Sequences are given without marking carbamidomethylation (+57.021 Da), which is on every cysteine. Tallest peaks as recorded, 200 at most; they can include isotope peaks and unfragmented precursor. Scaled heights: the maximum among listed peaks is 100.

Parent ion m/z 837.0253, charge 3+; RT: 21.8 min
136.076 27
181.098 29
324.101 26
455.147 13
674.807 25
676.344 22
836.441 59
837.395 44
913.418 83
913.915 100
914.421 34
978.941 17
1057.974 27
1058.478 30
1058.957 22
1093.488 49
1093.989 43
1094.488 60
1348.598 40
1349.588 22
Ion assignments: y5 (676.344), y11 (1348.598), y11^2 (674.807), y15^2 (913.418), y16^2 (978.941), y18^2 (1057.974), y19^2 (1093.488), b2 (324.101), imm Y (136.076), y15^2 13C (913.915), y15^2 13C2 (914.421), y18^2 13C (1058.478), y19^2 13C (1093.989), y19^2 13C2 (1094.488)
Match: YCAGTMPWGHPGEHHDFEPQR
How sure: good
Modified residues: only the fixed ones
Elemental formula: C110H149N33O32S2
Error: +2.1 ppm
Bond coverage: 6 of 20
Observed mass: 2508.054 Da
Residues whose order the peaks leave open: Y1-C2, G4-T5, P7-H10, P11-D16, F17-R21

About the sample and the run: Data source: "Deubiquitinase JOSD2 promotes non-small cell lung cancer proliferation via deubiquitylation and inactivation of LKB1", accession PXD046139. The sample is from Homo sapiens. Proteins were proteolysed with trypsin. Recorded with HCD fragmentation (instrument: Q Exactive Plus).